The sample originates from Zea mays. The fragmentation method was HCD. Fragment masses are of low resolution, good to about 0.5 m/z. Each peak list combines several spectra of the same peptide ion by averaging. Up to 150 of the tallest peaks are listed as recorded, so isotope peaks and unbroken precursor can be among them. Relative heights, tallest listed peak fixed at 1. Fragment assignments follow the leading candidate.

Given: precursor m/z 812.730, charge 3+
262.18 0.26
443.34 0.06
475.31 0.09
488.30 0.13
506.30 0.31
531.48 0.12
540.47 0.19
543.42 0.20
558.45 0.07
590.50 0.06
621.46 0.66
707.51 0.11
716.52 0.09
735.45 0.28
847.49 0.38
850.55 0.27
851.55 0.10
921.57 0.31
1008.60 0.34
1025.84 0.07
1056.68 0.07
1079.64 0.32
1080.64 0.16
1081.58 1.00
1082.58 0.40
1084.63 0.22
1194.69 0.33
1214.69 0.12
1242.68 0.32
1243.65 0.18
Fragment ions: y2 (262.18); y4-H2O (488.30); y4 (506.30); b11-H2O++ (531.48); b11++ (540.47); b5 (543.42); y5 (621.46); y7 (847.49); b10 (1008.60); y18++ (1025.84); b11 (1079.64); b11 isotope (1080.64); y9 (1081.58); y9 isotope (1082.58); y10 (1194.69); a12 (1214.69); b12 (1242.68); b12 isotope (1243.65)
Sequence: GTPMRPGPVDAYLFSLIDEDDK (confidence 0.99)
PTMs: none; Theoretical neutral mass: 2435.1679 Da; Intensity explained: 76%; Cleavages seen: 10 of 21; Order taken from the database: G1-M4, P6-D10, F14-S15, E19-D20, D21-K22